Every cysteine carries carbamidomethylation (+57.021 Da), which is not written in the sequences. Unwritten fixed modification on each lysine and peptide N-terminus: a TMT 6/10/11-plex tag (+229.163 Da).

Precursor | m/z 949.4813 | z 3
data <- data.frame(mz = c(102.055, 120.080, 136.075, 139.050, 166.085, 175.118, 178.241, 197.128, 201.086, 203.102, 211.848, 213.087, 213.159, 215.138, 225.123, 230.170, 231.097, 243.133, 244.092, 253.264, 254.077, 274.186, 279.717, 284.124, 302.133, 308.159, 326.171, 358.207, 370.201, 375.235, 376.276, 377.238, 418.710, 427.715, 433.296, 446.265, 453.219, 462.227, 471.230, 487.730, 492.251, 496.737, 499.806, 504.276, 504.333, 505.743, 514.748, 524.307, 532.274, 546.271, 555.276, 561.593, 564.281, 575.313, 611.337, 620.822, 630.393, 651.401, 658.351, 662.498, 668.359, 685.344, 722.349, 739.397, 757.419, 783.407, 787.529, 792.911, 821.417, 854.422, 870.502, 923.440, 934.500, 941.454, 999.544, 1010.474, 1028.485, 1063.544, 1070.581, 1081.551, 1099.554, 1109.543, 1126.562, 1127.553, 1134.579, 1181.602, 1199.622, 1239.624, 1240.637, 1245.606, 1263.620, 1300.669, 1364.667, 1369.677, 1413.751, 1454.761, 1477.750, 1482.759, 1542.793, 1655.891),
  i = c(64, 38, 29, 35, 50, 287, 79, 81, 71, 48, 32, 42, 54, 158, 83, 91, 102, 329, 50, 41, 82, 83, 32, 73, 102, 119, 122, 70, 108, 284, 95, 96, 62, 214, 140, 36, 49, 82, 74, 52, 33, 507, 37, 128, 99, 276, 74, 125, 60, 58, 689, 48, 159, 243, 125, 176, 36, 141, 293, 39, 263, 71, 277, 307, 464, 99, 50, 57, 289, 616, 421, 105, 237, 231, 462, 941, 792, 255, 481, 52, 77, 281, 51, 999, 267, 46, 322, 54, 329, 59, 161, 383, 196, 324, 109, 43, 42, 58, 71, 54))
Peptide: FFSGADSSVLELTEAELVM[Oxidation]AETVR
ID confidence: very high
Mods: oxidation on M19
Chemical formula: C122[13C]4H201N28[15N]O43S
Calculated mass: 2845.4258 Da
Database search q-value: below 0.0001
From protein: 10-formyltetrahydrofolate dehydrogenase (ALDH1L1, A0ABI7XFW3)
Organism: Felis catus
Neutral mass: 2845.422 Da
Peaks accounted for: 102.055 (immonium E) | 120.080 (immonium F) | 175.118 (y1) | 197.128 (int LT-H2O) | 201.086 (int EA) | 203.102 (int TE-CO) | 213.087 (int TE-H2O) | 213.159 (int VL) | 215.138 (int LT) | 225.123 (int LE-H2O) | 230.170 (cleaved tag) | 231.097 (int TE) | 243.133 (int LE) | 244.092 (int GAD) | 274.186 (y2) | 284.124 (int TEA-H2O) | 302.133 (int TEA) | 358.207 (y3-NH3) | 375.235 (y3) | 377.238 (b1) | 504.276 (y4) | 524.307 (b2) | 532.274 (y9++) | 575.313 (y5) | 611.337 (b3) | 658.351 (y6-CH4SO) | 668.359 (b4) | 722.349 (y6) | 739.397 (b5) | 757.419 (y7-CH4SO) | 821.417 (y7) | 854.422 (b6) | 870.502 (y8-CH4SO) | 923.440 (b7-H2O) | 934.500 (y8) | 941.454 (b7) | 999.544 (y9-CH4SO) | 1010.474 (b8-H2O) | 1028.485 (b8) | 1063.544 (y9) | 1070.581 (y10-CH4SO) | 1099.554 (a9) | 1109.543 (b9-H2O) | 1127.553 (b9) | 1134.579 (y10) | 1199.622 (y11-CH4SO) | 1240.637 (b10) | 1245.606 (y11-H2O) | 1263.620 (y11) | 1300.669 (y12-CH4SO) | 1364.667 (y12) | 1369.677 (b11) | 1413.751 (y13-CH4SO) | 1454.761 (a12) | 1477.750 (y13) | 1482.759 (b12) | 1542.793 (y14-CH4SO)

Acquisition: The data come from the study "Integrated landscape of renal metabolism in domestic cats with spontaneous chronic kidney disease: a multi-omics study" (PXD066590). Organism(s): Felis catus. Experimental condition: material: kidney cortex. Protease: trypsin. Acquisition instrument: Orbitrap Fusion Lumos.